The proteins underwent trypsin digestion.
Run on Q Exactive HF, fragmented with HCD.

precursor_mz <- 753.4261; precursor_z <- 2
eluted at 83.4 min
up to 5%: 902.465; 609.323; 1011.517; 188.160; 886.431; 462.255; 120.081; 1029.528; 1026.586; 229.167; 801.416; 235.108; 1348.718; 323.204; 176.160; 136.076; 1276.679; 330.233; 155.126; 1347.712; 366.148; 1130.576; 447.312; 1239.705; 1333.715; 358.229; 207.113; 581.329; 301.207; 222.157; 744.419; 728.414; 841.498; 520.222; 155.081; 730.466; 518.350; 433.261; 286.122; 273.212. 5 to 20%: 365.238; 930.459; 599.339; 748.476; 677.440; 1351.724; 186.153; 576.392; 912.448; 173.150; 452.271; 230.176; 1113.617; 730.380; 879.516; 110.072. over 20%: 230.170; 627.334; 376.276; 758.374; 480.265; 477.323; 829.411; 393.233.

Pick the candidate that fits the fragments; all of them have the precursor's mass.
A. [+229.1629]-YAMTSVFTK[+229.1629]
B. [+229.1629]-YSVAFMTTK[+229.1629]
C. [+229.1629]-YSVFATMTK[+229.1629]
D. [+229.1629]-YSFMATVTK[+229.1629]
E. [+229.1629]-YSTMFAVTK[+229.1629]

D. Matches (b and y ions) = 6 for A, 8 for B, 8 for C, 16 for D and 10 for E.

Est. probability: 0.99
Labelled peaks: 120.081: imm(F); 136.076: imm(Y); 207.113: internal SF-CO; 230.170: whole tag; 235.108: internal SF; 365.238: a1; 366.148: internal SFM; 376.276: y1; 393.233: b1; 452.271: a2; 462.255: b2-H2O; 477.323: y2; 480.265: b2; 576.392: y3; 599.339: a3; 609.323: b3-H2O; 627.334: b3; 677.440: y4; 730.380: a4; 730.466: y5-H2O; 744.419: precursor-H2O 2+; 748.476: y5; 758.374: b4; 801.416: a5; 829.411: b5; 879.516: y6; 902.465: a6; 912.448: b6-H2O; 930.459: b6; 1011.517: b7-H2O; 1026.586: y7; 1029.528: b7; 1113.617: y8; 1130.576: b8